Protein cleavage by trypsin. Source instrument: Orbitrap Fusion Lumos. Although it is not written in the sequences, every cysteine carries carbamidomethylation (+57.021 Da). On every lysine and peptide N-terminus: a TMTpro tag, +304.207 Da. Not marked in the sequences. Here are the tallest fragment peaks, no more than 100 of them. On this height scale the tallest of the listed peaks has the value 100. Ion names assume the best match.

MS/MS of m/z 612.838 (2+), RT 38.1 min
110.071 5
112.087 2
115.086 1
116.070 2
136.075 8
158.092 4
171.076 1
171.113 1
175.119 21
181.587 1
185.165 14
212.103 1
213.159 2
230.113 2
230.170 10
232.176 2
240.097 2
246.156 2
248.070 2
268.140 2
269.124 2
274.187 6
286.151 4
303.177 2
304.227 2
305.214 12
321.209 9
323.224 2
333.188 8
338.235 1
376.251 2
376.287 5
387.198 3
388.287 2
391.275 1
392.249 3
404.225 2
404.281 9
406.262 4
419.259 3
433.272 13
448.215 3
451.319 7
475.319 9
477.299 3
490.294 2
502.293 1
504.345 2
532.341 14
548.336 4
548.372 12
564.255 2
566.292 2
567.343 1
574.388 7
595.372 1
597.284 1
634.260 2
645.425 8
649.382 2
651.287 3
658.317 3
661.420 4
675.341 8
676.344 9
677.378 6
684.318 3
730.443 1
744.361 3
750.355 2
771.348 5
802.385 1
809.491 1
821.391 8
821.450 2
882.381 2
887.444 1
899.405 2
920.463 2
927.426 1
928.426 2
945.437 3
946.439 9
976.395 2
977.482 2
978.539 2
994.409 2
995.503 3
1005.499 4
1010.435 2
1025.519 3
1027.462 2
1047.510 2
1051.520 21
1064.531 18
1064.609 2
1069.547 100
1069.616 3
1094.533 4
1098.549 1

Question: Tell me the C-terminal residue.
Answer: R, that is, arginine.

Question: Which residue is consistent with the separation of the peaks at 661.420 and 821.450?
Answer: The two peaks differ by 160.030; this matches cysteine (C) with carbamidomethylation, residue mass 160.031.

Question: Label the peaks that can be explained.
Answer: 112.087 -> R-17 immonium, 158.092 -> y1-17, 175.119 -> y1, 286.151 -> y2-17, 303.177 -> y2, 305.214 -> intact tag, 376.287 -> a1, 387.198 -> y3-17, 404.225 -> y3, 404.281 -> b1, 475.319 -> b2, 564.255 -> y4, 574.388 -> b3, 634.260 -> y5-17, 651.287 -> y5, 661.420 -> b4, 750.355 -> y6, 821.391 -> y7, 821.450 -> b5

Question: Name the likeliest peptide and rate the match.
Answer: VAVSCTQR
P(correct): 0.99

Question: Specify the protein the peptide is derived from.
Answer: Probable phospholipid-transporting ATPase IIB (Atp9b, P98195), residues 278 to 285.

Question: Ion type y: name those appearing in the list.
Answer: y1, y2, y3, y4, y5, y6 and y7.